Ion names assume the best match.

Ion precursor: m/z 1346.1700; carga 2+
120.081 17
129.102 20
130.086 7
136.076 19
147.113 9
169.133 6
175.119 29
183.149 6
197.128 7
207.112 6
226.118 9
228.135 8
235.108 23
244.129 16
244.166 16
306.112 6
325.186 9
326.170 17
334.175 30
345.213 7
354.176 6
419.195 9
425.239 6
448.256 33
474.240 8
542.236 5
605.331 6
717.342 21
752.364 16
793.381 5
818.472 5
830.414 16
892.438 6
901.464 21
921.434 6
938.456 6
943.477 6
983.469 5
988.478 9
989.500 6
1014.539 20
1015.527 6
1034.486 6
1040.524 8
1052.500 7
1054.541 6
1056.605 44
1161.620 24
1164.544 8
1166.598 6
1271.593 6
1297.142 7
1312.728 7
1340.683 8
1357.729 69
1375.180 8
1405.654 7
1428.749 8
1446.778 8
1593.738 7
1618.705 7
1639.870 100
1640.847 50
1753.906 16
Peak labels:
y1	147.11
y2	244.17
y3	345.21
y6	717.34
y7	830.41
y8	901.46
y9	1014.54
y10	1161.62
y12	1357.73
y13	1428.75
y15	1639.87
y16	1753.91
b2	235.11
b3	334.18
b6	605.33
b7	752.36
b8	938.46
b9	1052.50
y1-H2O	129.10
y1-NH3	130.09
b9-H2O	1034.49
a2	207.11
int PV-CO	169.13
int PV	197.13
int LN	228.14
int TGM[+15.9949]	306.11
int ITGM[+15.9949]	419.20
imm F	120.08
imm Y	136.08
Best match: AYVITGM[+15.9949]WNPNAPVFLALNEETPK
Estimated probability: 99%
Other possibilities: none
Modifications: oxidation on M7; Chemical formula: C124H187N29O36S; Precursor error: -5.9 ppm; Matched intensity: 58%; Bond coverage: 16 of 23; Source protein: Rab GTPase-activating protein 1-like (RABGAP1L, Q5R372); Position in protein: 362-385; Organism: Homo sapiens; Residues whose order the peaks leave open: A1-Y2, I4-G6, P10-N11, P13-V14, N19-E21

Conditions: Organism: Homo sapiens. The sample: run type: fraction series; strain: HEK293; material: cells; dose: 250 µg peptide; fraction: 03. For digestion, trypsin was used. MS/MS fragmentation: HCD.